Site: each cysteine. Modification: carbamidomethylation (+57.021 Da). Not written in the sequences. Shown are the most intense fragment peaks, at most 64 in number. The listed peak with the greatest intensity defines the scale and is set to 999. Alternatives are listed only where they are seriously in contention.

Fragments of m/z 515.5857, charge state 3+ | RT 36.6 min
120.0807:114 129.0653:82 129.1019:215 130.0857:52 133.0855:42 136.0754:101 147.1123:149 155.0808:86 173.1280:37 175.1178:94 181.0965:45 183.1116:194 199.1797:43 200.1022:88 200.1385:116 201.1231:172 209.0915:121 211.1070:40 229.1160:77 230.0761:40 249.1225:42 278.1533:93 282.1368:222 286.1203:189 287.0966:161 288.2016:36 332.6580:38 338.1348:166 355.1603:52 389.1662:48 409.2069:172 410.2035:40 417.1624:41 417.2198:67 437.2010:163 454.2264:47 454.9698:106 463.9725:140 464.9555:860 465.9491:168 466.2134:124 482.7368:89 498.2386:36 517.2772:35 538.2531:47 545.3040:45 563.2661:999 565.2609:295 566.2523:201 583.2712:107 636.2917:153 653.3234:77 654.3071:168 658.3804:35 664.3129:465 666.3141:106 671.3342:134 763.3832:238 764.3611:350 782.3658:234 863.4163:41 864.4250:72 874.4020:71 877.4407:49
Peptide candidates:
* QPEVEAQVTPGMMK, probability 99%
Elemental formula: C65H109N17O22S2 | Monoisotopic mass: 1543.7375 Da | Error: -1.4 ppm | Matched intensity: 61% | Bond coverage: 10 of 13 | Protein: Thioredoxin domain-containing protein 3 (NME8, Q8N427) | Residues: 255-268 | Order not shown by the fragments: Q1-E3, G11-M12
Peaks accounted for: y1-H2O = 129.1019, y1-NH3 = 130.0857, y1 = 147.1123, internal-PG = 155.0808, internal-VT-CO = 173.1280, internal-VT-H2O = 183.1116, internal-AQ = 200.1022, internal-VT = 201.1231, b2-NH3 = 209.0915, internal-EV-H2O = 211.1070, internal-EV = 229.1160, y2 = 278.1533, y5²⁺ = 282.1368, internal-PGM = 286.1203, y6²⁺ = 332.6580, b3-NH3 = 338.1348, b3 = 355.1603, internal-PGMM = 417.1624, b4-NH3 = 437.2010, b4 = 454.2264, y4 = 466.2134, y5 = 563.2661, b5-H2O = 565.2609, b5 = 583.2712, b6-H2O = 636.2917, b6 = 654.3071, y6 = 664.3129, y7 = 763.3832, b7-H2O = 764.3611, b7 = 782.3658, b8-H2O = 863.4163

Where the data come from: The specimen is from Homo sapiens. These are HCD spectra.